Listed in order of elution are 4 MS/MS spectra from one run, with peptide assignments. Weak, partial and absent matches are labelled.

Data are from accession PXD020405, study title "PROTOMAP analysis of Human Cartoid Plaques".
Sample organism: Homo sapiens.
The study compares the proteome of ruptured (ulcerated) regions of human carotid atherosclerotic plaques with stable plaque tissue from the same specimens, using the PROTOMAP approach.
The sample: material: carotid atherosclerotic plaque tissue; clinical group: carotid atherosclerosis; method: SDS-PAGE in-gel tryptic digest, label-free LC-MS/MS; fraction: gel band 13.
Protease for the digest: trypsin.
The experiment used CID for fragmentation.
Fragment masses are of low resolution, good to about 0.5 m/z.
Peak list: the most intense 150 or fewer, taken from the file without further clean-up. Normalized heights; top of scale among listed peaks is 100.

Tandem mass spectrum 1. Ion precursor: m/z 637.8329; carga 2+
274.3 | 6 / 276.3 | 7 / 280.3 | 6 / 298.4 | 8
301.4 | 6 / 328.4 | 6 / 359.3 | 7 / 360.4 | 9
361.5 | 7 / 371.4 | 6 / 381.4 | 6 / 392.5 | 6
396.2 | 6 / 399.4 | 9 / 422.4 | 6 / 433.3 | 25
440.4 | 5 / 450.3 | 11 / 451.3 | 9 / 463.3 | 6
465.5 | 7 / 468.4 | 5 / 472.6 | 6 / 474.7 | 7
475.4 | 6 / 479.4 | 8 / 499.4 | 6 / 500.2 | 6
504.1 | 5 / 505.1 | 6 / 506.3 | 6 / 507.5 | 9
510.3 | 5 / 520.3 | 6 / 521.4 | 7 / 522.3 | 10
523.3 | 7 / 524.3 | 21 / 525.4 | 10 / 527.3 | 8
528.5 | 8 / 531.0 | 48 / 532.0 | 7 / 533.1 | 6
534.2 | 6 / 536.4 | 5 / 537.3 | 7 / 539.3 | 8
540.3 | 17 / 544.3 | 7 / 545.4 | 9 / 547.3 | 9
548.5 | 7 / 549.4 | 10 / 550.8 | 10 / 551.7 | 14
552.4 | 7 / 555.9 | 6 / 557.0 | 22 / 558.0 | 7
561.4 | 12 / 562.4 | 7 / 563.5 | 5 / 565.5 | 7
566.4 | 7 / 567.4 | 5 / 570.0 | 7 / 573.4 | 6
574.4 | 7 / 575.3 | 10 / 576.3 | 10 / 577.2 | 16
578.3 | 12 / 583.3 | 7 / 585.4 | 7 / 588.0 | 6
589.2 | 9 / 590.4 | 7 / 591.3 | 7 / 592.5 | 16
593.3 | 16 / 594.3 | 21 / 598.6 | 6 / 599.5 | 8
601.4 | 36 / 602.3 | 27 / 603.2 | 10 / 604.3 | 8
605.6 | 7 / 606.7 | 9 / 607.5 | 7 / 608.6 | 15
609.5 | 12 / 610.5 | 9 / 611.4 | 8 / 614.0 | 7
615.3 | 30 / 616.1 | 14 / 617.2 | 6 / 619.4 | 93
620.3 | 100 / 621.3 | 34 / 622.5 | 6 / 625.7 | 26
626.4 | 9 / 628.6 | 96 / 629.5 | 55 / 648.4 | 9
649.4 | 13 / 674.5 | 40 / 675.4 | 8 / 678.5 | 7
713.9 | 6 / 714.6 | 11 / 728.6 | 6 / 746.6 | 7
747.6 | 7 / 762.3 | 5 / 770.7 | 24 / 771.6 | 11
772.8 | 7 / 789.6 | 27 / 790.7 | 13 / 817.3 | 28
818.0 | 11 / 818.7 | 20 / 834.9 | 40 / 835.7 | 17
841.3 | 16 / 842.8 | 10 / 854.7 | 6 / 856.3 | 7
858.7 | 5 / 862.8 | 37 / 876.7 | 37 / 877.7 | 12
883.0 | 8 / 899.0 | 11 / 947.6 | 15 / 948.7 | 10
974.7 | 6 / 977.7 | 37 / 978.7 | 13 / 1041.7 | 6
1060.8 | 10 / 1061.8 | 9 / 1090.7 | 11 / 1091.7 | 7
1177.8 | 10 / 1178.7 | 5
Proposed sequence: PSLTSDLQAQSK
Reliability: almost certain
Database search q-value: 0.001 | Observed mass: 1273.651 Da | Order not shown by the fragments: A9-Q10, S11-K12
Interpreted peaks: prec-18(2+) (628.6), y6 (674.5), y8 (876.7), y9 (977.7), b6 (601.4), y7 (789.6), y4 (433.3), y7 iso1 (790.7), y9 iso1 (978.7), y5 (561.4), y8 iso1 (877.7), y10 (1090.7), b7 (714.6), y11 (1177.8), b4 (399.4), b3 (298.4), y6 iso1 (675.4), y10 iso1 (1091.7), b6-18 (583.3), a4 (371.4), b4-18 (381.4), b3-18 (280.3), b10 (1041.7), y11 iso1 (1178.7), b5-18 (468.4)

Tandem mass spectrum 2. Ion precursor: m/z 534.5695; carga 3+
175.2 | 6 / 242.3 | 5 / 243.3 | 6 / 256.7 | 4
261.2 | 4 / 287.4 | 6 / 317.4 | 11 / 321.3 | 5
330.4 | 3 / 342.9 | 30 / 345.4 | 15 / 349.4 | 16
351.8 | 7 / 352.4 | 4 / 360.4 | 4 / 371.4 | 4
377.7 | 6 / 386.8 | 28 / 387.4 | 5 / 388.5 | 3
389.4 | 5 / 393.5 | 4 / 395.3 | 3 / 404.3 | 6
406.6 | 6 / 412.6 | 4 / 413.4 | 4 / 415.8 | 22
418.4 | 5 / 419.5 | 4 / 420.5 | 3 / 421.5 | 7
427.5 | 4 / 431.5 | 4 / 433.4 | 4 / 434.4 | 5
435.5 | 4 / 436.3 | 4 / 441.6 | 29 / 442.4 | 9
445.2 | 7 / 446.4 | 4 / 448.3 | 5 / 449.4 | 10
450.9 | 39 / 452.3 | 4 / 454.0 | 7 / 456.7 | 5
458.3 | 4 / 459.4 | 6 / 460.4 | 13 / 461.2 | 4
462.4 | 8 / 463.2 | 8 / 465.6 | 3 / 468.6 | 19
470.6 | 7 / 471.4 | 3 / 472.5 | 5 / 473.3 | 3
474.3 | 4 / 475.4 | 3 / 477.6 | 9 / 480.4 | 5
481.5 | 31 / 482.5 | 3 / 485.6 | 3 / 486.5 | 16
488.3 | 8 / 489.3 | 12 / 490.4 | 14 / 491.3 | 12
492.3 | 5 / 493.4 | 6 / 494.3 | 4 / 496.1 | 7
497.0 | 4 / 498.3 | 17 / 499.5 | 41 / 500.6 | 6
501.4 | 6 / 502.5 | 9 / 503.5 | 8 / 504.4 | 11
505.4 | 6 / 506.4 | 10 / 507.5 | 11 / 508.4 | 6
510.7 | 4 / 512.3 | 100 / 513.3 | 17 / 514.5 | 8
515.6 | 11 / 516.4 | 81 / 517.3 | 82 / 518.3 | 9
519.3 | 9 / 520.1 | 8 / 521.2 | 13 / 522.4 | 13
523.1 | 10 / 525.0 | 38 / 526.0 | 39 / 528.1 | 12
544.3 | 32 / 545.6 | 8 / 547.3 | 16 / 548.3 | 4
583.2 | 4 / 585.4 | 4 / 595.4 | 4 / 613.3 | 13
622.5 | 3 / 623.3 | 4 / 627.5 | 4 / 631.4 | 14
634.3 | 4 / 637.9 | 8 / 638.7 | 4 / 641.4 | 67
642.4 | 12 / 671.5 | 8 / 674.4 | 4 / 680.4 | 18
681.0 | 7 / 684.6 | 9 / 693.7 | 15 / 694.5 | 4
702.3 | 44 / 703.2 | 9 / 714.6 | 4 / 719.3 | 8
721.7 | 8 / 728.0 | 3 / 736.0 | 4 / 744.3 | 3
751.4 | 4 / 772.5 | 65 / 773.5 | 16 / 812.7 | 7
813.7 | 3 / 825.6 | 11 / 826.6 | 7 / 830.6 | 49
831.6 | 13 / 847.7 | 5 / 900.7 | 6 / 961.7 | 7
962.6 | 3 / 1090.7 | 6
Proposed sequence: LESDVSAQMEYC[+71.0371]R
Reliability: more likely than not
Observed mass: 1600.687 Da
Interpreted peaks: y3 (512.3), y4 (641.4), y5 (772.5), b8 (830.6), b7 (702.3), y6(2+) (450.9), b5 (544.3), b9(2+) (481.5), b7-18(2+) (342.9), y5(2+) (386.8), b8(2+) (415.8), y11(2+) (680.4), y3 iso1 (513.3), y2 (349.4), y7(2+) (486.5), y5 iso1 (773.5), b6 (631.4), b6-18 (613.3), b8 iso1 (831.6), y4 iso1 (642.4), b7 iso1 (703.2), b4 (445.2), b2 (243.3), b10 (1090.7), b3 (330.4)

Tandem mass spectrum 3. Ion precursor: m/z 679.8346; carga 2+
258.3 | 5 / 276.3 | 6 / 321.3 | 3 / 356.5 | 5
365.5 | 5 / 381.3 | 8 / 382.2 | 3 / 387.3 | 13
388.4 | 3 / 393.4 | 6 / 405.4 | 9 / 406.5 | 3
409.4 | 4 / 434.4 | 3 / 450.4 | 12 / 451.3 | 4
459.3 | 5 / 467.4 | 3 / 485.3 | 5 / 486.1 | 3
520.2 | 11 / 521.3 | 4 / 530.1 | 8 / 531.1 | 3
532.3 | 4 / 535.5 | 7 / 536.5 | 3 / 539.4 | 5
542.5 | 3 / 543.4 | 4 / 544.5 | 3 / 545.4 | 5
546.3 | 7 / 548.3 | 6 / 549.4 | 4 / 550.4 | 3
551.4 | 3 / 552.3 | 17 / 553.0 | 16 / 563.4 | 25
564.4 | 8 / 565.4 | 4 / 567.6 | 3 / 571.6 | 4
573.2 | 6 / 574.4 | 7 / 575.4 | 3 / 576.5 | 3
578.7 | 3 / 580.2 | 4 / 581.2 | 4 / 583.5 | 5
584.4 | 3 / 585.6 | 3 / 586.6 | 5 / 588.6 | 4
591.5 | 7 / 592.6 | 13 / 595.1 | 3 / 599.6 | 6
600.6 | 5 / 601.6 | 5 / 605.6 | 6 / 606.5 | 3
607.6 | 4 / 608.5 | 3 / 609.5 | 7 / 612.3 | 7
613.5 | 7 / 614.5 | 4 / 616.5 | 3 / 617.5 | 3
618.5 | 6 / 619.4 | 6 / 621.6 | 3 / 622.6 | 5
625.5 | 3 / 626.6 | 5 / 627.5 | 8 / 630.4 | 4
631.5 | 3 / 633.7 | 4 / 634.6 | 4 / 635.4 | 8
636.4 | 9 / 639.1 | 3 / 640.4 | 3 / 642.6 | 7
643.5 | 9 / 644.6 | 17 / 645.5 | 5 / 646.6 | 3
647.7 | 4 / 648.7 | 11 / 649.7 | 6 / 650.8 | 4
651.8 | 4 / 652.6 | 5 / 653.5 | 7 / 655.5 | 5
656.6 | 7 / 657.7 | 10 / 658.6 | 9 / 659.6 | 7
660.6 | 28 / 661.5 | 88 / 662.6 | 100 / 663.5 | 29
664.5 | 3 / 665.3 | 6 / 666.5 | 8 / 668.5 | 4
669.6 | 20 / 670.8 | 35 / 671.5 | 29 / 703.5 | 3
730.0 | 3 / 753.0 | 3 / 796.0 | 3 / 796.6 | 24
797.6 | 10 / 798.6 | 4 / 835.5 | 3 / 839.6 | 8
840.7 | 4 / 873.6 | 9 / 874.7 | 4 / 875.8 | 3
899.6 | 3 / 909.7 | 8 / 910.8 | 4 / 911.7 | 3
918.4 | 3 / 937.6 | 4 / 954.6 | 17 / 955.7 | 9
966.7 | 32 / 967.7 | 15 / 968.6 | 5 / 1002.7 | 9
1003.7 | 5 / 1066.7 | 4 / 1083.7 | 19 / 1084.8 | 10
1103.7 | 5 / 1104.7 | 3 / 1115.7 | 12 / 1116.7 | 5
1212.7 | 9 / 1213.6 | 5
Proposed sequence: [+27.9949]-INHGILYDEEK
Reliability: highly likely
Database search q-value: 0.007 | Observed mass: 1357.655 Da | Order not shown by the fragments: I1-N2, L6-Y7
Interpreted peaks: prec-18(2+) (670.8), y8 (966.7), b5 (563.4), y6 (796.6), b9 (1083.7), b8 (954.6), y8 iso1 (967.7), y3-18 (387.3), b4 (450.4), b9 iso1 (1084.8), y6 iso1 (797.6), b8 iso1 (955.7), b10 (1212.7), y3 (405.4), y7 (909.7), b5 iso1 (564.4), b7 (839.6), b3 (393.4), y2 (276.3), b10 iso1 (1213.6), y9 (1103.7), b5-18 (545.4), b7 iso1 (840.7), y7 iso1 (910.8), b4 iso1 (451.3), y3 iso1 (406.5), y9 iso1 (1104.7)

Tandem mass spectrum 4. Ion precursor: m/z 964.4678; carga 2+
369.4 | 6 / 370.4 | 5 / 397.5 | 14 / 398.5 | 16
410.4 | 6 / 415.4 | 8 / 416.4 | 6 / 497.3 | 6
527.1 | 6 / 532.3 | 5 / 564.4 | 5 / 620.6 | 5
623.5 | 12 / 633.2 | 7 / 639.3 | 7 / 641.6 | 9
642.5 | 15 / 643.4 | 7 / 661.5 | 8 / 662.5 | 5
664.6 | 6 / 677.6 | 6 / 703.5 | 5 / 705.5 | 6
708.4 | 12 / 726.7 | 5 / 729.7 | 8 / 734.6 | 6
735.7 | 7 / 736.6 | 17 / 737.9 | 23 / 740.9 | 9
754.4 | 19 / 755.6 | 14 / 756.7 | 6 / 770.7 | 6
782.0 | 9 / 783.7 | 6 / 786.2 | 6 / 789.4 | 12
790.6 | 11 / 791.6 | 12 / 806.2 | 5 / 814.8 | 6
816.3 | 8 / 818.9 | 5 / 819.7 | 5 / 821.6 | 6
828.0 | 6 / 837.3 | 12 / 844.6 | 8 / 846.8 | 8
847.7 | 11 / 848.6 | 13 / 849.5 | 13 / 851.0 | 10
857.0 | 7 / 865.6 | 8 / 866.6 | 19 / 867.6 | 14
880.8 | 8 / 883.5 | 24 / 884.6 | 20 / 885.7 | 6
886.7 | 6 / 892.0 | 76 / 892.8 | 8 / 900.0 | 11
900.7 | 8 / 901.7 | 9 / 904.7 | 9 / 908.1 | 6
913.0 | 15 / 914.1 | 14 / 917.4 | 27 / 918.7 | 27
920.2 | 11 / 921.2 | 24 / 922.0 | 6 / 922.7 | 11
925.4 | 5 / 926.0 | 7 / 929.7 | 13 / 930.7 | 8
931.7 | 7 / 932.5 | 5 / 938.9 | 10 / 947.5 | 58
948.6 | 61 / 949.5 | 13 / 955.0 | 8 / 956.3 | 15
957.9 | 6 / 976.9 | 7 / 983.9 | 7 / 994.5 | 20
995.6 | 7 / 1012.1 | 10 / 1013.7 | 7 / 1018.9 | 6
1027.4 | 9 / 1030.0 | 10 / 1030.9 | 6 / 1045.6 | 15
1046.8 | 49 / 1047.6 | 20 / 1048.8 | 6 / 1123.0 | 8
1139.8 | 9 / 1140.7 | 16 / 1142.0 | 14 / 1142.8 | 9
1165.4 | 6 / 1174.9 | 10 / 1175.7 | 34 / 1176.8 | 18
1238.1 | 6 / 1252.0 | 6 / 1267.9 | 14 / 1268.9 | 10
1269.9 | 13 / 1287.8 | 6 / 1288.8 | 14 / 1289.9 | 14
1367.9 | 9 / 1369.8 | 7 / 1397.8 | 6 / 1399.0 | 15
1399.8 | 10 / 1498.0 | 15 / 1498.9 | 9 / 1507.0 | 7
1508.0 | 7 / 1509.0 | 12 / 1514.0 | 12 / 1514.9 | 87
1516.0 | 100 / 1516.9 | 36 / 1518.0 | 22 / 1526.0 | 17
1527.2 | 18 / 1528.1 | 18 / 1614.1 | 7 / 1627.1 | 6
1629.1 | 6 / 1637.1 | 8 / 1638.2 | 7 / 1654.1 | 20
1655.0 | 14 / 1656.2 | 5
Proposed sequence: TLSLPELEQQQEQQQE
Reliability: highly likely
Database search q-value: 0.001 | Observed mass: 1926.921 Da | Order not shown by the fragments: T1-L7, Q13-E16
Interpreted peaks: y7 (917.4), b8 (883.5), b9-17 (994.5), b7 (754.4), b6-18 (623.5), y6 (789.4), y8-18 (1027.4), y5 (661.5), b9-17 iso1 (995.6), y4 (532.3)